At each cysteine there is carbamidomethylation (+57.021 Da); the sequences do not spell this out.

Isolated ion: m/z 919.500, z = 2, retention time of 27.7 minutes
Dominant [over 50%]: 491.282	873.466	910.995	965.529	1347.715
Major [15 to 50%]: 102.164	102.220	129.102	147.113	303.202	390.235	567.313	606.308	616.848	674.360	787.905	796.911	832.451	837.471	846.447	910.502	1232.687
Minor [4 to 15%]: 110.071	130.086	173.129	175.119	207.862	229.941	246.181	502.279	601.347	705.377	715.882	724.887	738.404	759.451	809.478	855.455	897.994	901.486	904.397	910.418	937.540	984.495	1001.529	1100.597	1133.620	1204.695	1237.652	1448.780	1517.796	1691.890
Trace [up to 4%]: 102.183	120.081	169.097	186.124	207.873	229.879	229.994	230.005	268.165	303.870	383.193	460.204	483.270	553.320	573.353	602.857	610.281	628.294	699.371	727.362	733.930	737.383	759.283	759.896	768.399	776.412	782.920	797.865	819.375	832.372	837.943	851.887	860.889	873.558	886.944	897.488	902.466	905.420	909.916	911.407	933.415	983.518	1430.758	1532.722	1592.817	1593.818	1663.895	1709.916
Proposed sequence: FPTRVHVQPAVDTSGVK - secure
PTMs: none | Elemental formula: C82H132N24O24 | Calculated monoisotopic mass: 1836.9846 Da | Matched intensity: 75% | Backbone bonds with an ion: 13 of 16 | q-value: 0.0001 | From protein: Filamin-C (FLNC, Q14315) | Residues: 1238-1254 | Organism: Homo sapiens | Neutral mass: 1836.985 Da | Stretches of unproven order: F1-R4
Annotated peaks: {"965.53": "b8", "873.47": "y9", "1347.72": "b12", "491.28": "y5", "846.45": "b16++", "796.91": "b15++", "837.47": "b7", "910.50": "p-H2O++", "787.91": "b15-H2O++", "129.10": "y1-H2O", "606.31": "y6", "1232.69": "b11", "390.24": "y4", "616.85": "b11++", "147.11": "y1", "674.36": "b12++", "567.31": "b10++", "303.20": "y3", "738.40": "b6", "1133.62": "b10", "984.50": "y10-NH3", "855.46": "y9-H2O", "705.38": "y7", "1001.53": "y10", "1100.60": "y11", "809.48": "a7", "130.09": "y1-NH3", "937.54": "a8", "502.28": "b4", "1204.70": "a11", "1691.89": "b16", "724.89": "b13++", "1237.65": "y12", "715.88": "b13-H2O++", "601.35": "b5", "1517.80": "b14-H2O", "246.18": "y2", "110.07": "immonium H", "383.19": "int(PAVD)", "759.90": "b14-NH3++", "776.41": "y8", "483.27": "b8++", "120.08": "immonium F", "1593.82": "b15 M+1", "169.10": "int(PA)", "768.40": "b14++", "1592.82": "b15", "268.17": "int(PAV)", "1663.90": "a16", "983.52": "y10-H2O", "1430.76": "b13-H2O", "573.35": "a5"}

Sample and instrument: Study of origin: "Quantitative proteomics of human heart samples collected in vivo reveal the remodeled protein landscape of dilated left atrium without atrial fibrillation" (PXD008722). Sample: Homo sapiens. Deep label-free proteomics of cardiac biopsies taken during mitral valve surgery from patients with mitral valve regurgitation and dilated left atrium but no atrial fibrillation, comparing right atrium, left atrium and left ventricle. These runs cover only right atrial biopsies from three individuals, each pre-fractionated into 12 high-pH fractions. Digestion enzyme: trypsin. Data were collected with HCD fragmentation on Q Exactive.